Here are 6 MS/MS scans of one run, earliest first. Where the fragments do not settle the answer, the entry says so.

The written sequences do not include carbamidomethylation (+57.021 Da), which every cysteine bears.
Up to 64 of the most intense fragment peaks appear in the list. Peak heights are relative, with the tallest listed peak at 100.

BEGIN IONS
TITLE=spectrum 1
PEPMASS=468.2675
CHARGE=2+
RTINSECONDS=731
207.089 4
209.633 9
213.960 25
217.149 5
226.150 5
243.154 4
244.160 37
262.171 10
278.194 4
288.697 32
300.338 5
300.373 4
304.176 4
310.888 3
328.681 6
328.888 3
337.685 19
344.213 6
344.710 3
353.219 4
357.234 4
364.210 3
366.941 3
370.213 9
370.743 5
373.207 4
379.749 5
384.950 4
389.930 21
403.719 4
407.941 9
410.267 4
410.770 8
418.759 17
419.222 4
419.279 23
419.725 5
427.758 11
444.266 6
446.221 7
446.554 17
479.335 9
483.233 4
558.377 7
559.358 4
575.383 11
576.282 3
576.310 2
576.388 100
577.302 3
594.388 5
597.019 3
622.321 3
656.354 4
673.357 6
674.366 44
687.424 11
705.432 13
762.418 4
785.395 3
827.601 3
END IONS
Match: K(+4.03)EPPR(+6.02)S(+79.97)K(+4.03) (0.99)
PTMs: a SILAC label on K1, a heavy SILAC label on R5, phosphorylation on S6 and a SILAC label on K7
Formula: C30[13C]6H57[2H]8N12O14P
Bond coverage: 3 of 6
Residues whose order the peaks leave open: K1-E2, P4-S6
Labelled peaks:
b2-H2O: 244.160
b2: 262.171
y5-H3PO4++: 288.697
y5-H2O++: 328.681
y5++: 337.685
b6-H3PO4++: 344.213
y6-H3PO4++: 353.219
PPR(+6.02) internal: 357.234
prec-H3PO4++: 419.279
y4-H3PO4: 479.335
y5-H3PO4: 576.388
y4: 577.302
y5-H2O: 656.354
y5: 674.366
b6-H3PO4: 687.424
y6-H3PO4: 705.432
b6: 785.395

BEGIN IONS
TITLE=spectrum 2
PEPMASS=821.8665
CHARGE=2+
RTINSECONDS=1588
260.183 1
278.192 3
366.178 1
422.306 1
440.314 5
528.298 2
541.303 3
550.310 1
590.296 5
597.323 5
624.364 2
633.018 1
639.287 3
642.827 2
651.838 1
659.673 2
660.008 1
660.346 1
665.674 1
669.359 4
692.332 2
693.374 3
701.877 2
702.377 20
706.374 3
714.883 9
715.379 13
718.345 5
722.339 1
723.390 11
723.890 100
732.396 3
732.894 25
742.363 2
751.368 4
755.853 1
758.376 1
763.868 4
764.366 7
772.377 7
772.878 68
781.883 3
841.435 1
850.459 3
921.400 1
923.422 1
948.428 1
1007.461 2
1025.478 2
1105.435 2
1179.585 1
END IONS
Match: HLDR(+6.02)S(+79.97)PES(+79.97)DR(+6.02)PR(+6.02) (0.85)
PTMs: a heavy SILAC label on R4, phosphorylation on S5, phosphorylation on S8, a heavy SILAC label on R10 and a heavy SILAC label on R12
Formula: C41[13C]18H99N23O27P2
Bond coverage: 6 of 11
Residues whose order the peaks leave open: H1-D3, P6-E7, S8-D9, P11-R12
Labelled peaks:
y2-H2O: 260.183
y2: 278.192
b3: 366.178
y3-H2O: 422.306
y3: 440.314
b4: 528.298
y9-H3PO4++: 590.296
b5-H3PO4: 597.323
y5-H3PO4: 624.364
y9++: 639.287
y5: 722.339
prec-H3PO4++: 772.878
y7-H3PO4: 850.459
b7: 921.400
y7: 948.428
b9-H3PO4: 1105.435
y9-H3PO4: 1179.585

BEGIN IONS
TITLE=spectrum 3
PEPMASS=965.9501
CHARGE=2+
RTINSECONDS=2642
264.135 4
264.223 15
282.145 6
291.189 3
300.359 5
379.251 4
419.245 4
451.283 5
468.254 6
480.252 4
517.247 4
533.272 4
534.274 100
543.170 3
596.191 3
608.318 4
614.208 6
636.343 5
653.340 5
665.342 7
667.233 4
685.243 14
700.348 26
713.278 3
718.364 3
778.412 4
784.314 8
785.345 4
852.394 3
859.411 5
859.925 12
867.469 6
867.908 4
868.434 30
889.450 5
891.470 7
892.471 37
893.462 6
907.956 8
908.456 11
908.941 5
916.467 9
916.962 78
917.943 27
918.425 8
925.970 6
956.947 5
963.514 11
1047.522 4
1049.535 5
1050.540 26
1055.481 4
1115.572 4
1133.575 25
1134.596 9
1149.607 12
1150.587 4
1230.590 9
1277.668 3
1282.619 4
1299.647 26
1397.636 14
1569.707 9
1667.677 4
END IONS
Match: R(+6.02)QQDPS(+79.97)PGSNLGGGDDLK(+4.03) (0.95)
PTMs: a heavy SILAC label on R1, phosphorylation on S6 and a SILAC label on K18
Formula: C68[13C]6H118[2H]4N25O33P
Bond coverage: 9 of 17
Residues whose order the peaks leave open: R1-Q2, P5-S6, P7-S9, N10-L11, G13-D15, L17-K18
Labelled peaks:
y2: 264.223
b2: 291.189
y3: 379.251
b3: 419.245
b4-NH3: 517.247
b4: 534.274
y6: 608.318
y7: 665.342
b6-H3PO4: 700.348
b16-H3PO4++: 785.345
y9: 892.471
prec-H3PO4++: 916.962
prec-H2O++: 956.947
y12-H2O: 1115.572
y12: 1133.575
b13-H3PO4: 1282.619
y14-H3PO4: 1299.647
y14: 1397.636
b16-H3PO4: 1569.707
b16: 1667.677

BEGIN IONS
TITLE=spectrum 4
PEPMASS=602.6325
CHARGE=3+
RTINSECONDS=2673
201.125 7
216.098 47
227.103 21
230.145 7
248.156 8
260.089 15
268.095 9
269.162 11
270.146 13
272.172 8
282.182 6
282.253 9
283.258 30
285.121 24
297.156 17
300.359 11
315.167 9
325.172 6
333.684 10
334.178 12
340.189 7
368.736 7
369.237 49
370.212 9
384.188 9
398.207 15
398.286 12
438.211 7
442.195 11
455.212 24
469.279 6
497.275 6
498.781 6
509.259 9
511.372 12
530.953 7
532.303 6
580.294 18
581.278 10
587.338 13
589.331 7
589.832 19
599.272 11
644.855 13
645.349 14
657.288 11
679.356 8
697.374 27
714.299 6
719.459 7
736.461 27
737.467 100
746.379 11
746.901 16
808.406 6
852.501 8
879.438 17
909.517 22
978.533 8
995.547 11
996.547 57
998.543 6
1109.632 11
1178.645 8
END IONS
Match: NTVSQS(+79.97)ISGDPEIDK(+4.03)K(+4.03) (0.90) or NTVS(+79.97)QSISGDPEIDK(+4.03)K(+4.03) (0.05)
PTMs: phosphorylation on S6, a SILAC label on K15 and a SILAC label on K16
Formula: C71H113[2H]8N20O32P
Bond coverage: 10 of 15
Residues whose order the peaks leave open: N1-T2, S4-S6, P11-E12
Labelled peaks for the first candidate:
TV internal: 201.125
b2: 216.098
PE internal: 227.103
DK(+4.03) internal: 248.156
SGD internal: 260.089
y2: 283.258
b3-H2O: 297.156
b3: 315.167
PEI internal: 340.189
y6++: 369.237
b4-H2O: 384.188
y3: 398.286
DPEI internal: 455.212
y9++: 498.781
y4: 511.372
PEIDK(+4.03) internal: 587.338
y11-H3PO4++: 589.832
y13-H3PO4++: 697.374
y6-H2O: 719.459
y6: 737.467
y7: 852.501
y8: 909.517
y9-H2O: 978.533
y9: 996.547
y10: 1109.632
y11-H3PO4: 1178.645

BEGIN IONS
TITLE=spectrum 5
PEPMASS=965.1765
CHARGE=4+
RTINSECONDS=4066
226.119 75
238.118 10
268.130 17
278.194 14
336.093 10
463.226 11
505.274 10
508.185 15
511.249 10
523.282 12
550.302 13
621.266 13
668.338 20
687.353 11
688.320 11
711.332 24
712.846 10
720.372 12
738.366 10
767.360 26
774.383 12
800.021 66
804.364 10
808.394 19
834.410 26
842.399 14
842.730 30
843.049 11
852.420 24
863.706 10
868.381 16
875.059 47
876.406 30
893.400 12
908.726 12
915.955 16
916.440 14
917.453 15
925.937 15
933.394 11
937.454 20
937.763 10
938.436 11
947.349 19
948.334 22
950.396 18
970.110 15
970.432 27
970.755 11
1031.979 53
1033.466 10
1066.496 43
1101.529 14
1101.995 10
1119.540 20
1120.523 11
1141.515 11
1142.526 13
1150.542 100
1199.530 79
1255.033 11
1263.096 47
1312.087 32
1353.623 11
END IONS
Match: TT(+79.97)PQLGSANPSTPQPAS(+79.97)PDVSSSHSLSEYSHGQSPR(+6.02) (0.70) or T(+79.97)TPQLGSANPSTPQPAS(+79.97)PDVSSSHSLSEYSHGQSPR(+6.02) (0.25)
Labelled peaks for the first candidate:
PQ internal: 226.119
y2: 278.194
PAS(+79.97) internal: 336.093
b4: 508.185
PSTPQ internal: 511.249
b5-H3PO4: 523.282
y5: 550.302
b5: 621.266
y6: 687.353
y19+++: 688.320
b8-H3PO4: 738.366
y7: 774.383
y22+++: 800.021
b9-H3PO4: 852.420
y24+++: 875.059
y16++: 876.406
y25+++: 908.726
y17++: 925.937
y8: 937.454
y26+++: 937.763
b9: 950.396
y27+++: 970.110
y19++: 1031.979
y9: 1066.496
y21-H3PO4++: 1101.995
y22-H3PO4++: 1150.542
y22++: 1199.530
y23-NH3++: 1255.033
y24-H3PO4++: 1263.096
y24++: 1312.087
y12: 1353.623

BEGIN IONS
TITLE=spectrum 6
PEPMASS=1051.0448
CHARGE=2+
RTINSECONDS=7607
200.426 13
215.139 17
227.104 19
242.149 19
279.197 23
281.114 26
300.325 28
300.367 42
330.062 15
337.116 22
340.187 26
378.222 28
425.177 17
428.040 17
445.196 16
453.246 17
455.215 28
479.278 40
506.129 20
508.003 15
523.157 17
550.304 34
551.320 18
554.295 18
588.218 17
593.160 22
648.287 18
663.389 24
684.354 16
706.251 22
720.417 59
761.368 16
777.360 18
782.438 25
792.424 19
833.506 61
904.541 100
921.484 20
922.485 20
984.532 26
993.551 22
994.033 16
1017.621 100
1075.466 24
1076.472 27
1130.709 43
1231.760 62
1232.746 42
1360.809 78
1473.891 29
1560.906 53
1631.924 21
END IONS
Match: QSS(+79.97)SASLETLLALLQAEGAK(+4.03) (0.45) or QS(+79.97)SSASLETLLALLQAEGAK(+4.03) (0.30) or QSSS(+79.97)ASLETLLALLQAEGAK(+4.03) (0.20)
Labelled peaks for the first candidate:
TL internal: 215.139
LQ internal: 242.149
y3: 279.197
y5: 479.278
b5-H2O: 523.157
y7: 720.417
y8: 833.506
y9: 904.541
y10: 1017.621
y11: 1130.709
y12: 1231.760
y13: 1360.809
y14: 1473.891
y15: 1560.906
y16: 1631.924

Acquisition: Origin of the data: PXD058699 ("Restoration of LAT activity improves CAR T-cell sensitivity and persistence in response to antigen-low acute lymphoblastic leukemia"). The material is from Homo sapiens. Conditions of this sample: strain: Jurkat (CD22BBz CAR clone) co-incubated with NALM6; material: cells; time: 15 min co-incubation; extract: phosphopeptides (TiO2 and Fe-NTA enrichment); fraction: high pH fraction 11. The protease used was trypsin. Which instrument and fragmentation? Q Exactive HF-X and HCD.